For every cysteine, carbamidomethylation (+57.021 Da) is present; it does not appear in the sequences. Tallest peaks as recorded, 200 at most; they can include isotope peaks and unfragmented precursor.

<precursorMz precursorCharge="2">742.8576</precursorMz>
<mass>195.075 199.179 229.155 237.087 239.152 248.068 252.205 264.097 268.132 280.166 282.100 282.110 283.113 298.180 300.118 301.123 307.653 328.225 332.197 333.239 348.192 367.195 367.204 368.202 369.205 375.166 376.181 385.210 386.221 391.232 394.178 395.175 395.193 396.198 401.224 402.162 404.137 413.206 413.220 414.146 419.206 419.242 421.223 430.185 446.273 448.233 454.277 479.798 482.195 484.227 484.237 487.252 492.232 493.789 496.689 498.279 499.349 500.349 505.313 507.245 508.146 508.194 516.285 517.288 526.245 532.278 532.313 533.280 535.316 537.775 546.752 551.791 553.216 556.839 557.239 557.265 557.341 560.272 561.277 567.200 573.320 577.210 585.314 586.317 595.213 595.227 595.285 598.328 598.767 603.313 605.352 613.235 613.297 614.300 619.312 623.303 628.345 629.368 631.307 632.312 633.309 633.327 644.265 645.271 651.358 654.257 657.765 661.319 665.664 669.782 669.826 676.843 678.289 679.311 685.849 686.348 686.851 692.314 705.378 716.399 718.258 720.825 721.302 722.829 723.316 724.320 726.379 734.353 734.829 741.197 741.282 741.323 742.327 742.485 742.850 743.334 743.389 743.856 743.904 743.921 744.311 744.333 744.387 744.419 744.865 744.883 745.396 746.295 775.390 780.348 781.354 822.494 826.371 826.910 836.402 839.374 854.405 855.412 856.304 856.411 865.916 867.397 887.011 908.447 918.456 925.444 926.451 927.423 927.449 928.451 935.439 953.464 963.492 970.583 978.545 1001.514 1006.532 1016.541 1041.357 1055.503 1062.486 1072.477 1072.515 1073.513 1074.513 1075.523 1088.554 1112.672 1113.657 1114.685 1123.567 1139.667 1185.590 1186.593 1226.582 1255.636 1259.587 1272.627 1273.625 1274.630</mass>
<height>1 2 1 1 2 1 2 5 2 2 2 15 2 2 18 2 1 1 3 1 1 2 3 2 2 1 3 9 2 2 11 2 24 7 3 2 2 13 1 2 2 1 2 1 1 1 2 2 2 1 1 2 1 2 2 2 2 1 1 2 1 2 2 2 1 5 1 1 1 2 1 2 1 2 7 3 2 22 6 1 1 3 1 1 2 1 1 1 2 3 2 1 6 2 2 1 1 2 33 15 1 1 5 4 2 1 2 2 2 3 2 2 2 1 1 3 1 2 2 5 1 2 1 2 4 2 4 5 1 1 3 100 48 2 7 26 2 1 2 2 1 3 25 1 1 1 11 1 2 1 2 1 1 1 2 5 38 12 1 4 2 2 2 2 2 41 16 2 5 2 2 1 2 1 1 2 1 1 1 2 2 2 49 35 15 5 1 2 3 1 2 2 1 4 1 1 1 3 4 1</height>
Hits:
1) DPSIFALPSYCSK (99%)
Theoretical neutral mass: 1483.7017 Da; Error: -0.7 ppm; Bond coverage: 8 of 12; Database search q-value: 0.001; Precursor neutral mass: 1483.701 Da; Cleavage: one end was not made by the enzyme; Order not fixed by the main ion series: D1-P2, L7-P8, C11-K13
Interpreted peaks:
394.178,y_3 +CSK
557.239,y_4 +Y
644.265,y_5 +S
854.405,y_7 +LP
925.444,y_8 +A
1072.515,y_9 +F
1185.590,y_10 +I
1272.627,y_11 +S
300.118,b_3 +DPS
413.206,b_4 +I
560.272,b_5 +F
631.307,b_6 +A
723.316,y_6-H2O
836.402,y_7-H2O
195.075,b_2-H2O
282.110,b_3-H2O
395.193,b_4-H2O
613.297,b_6-H2O
726.379,b_7-H2O
385.210,a_4
532.278,a_5
603.313,a_6
734.353,parent-NH3 2+
248.068,internal-CS
332.197,internal-IFA
348.192,internal-SIF
516.285,internal-PSIFA
629.368,internal-PSIFAL
283.113,b_3-H2O isotope
301.123,b_3 isotope
396.198,b_4-H2O isotope
533.280,a_5 isotope
561.277,b_5 isotope
614.300,b_6-H2O isotope
632.312,b_6 isotope
633.309,b_6 2nd isotope
724.320,y_6-H2O isotope
855.412,y_7 isotope
856.411,y_7 2nd isotope
926.451,y_8 isotope
927.449,y_8 2nd isotope
928.451,y_8 3rd isotope
1073.513,y_9 isotope
1074.513,y_9 2nd isotope
1075.523,y_9 3rd isotope
1273.625,y_11 isotope
1274.630,y_11 2nd isotope

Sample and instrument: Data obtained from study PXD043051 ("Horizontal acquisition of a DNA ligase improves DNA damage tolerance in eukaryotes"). The sample derives from Adineta vaga. Sample conditions: material: whole animal soluble protein extract. Proteolysis was carried out with trypsin. Measurements were performed with timsTOF Pro as the instrument.